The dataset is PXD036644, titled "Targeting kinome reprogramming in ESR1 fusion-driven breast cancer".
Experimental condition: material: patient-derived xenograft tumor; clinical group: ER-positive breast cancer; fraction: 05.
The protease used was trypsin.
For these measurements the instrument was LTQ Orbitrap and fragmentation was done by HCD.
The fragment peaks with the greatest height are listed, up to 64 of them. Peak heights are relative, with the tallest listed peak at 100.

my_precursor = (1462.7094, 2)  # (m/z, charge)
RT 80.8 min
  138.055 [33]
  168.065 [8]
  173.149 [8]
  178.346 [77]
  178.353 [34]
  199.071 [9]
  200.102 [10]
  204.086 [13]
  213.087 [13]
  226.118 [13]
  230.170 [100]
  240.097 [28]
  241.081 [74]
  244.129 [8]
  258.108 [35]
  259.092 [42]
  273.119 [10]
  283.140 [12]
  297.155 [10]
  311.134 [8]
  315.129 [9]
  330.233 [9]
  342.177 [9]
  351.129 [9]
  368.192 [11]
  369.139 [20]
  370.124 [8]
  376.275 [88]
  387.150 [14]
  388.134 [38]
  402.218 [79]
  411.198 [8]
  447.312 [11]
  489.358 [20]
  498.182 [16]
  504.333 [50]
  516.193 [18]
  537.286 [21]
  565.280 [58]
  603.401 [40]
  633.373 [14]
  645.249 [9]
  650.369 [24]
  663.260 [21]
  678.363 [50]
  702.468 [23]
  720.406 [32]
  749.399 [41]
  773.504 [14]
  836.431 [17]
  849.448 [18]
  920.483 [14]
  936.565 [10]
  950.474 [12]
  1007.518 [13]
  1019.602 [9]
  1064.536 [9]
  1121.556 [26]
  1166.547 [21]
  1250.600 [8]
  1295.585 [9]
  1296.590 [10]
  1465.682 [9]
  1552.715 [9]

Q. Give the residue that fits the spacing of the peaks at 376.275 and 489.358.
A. Difference 113.083, in line with leucine or isoleucine (L/I) (residue mass 113.084).

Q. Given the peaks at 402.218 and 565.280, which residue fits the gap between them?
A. A residue mass of 163.063, that of tyrosine (Y), matches the observed gap of 163.062.

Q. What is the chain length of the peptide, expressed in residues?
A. A total of 22 residues.

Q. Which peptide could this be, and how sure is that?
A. {"[TMT6plex]-GDYIASNTDEC[Carbamidomethyl]TATLM[Oxidation]YAVNLK[TMT6plex]": 0.90}

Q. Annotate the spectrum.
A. 376.275 -> y1, 489.358 -> y2, 603.401 -> y3, 702.468 -> y4, 773.504 -> y5, 936.565 -> y6, 402.218 -> b2, 565.280 -> b3, 678.363 -> b4, 749.399 -> b5, 836.431 -> b6, 950.474 -> b7, 1166.547 -> b9, 1295.585 -> b10, 1019.602 -> y7-CH4SO, 537.286 -> a3, 650.369 -> a4, 273.119 -> internal-ASN, 230.170 -> tag ion, 1296.590 -> b10+i

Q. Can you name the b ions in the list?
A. b2, b3, b4, b5, b6, b7, b9 and b10.

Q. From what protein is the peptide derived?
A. Endosome/lysosome-associated apoptosis and autophagy regulator 1 (ELAPOR1, Q6UXG2, Homo sapiens), residues 163 to 184 (other genes whose proteins hold it: 1).

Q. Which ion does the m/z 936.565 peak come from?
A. The peak at m/z 936.565 is y6: the last 6 residues (YAVNLK), charge 1+.

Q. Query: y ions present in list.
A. y1, y2, y3, y4, y5 and y6.